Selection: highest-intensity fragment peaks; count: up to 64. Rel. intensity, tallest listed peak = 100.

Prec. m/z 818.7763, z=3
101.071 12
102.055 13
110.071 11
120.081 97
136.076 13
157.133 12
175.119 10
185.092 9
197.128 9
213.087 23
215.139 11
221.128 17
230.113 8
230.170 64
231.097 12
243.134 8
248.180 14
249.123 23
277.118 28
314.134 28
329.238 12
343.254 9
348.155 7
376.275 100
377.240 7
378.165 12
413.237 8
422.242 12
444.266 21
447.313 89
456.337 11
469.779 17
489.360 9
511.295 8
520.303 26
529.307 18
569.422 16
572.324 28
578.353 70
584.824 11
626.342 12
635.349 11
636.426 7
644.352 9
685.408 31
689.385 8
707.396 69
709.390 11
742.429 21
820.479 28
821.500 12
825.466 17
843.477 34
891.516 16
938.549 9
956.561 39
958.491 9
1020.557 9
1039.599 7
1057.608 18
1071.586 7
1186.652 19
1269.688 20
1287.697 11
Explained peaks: 376.275 y1 | 447.313 y2 | 578.353 y3 | 707.396 y4 | 820.479 y5 | 891.516 y6 | 1020.557 y7 | 329.238 b1 | 444.266 b2 | 572.324 b3 | 685.408 b4 | 742.429 b5 | 843.477 b6 | 956.561 b7 | 1057.608 b8 | 1186.652 b9 | 1287.697 b10 | 689.385 y4-18 | 825.466 b6-18 | 938.549 b7-18 | 1039.599 b8-18 | 1269.688 b10-18 | 197.128 int TL-18 | 213.087 int TE-18 | 215.139 int TL | 221.128 int TF-28 | 231.097 int TE | 243.134 int IE | 249.123 int TF | 277.118 int FE | 348.155 int FEA | 378.165 int ETF | 101.071 immonium Q | 102.055 immonium E | 120.081 immonium F | 230.170 tag ion
Proposed peptide: [+229.1629]-VN[+0.9840]QIGTLTETFEAIEMAK[+229.1629] (confidence 0.98)
Calculated mass: 2453.3129 Da; Share of listed intensity explained: 75%; Cleavages seen: 17 of 17; Observed mass: 2453.307 Da

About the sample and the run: Digestion protease: trypsin. Instrument and fragmentation method: Q Exactive, HCD.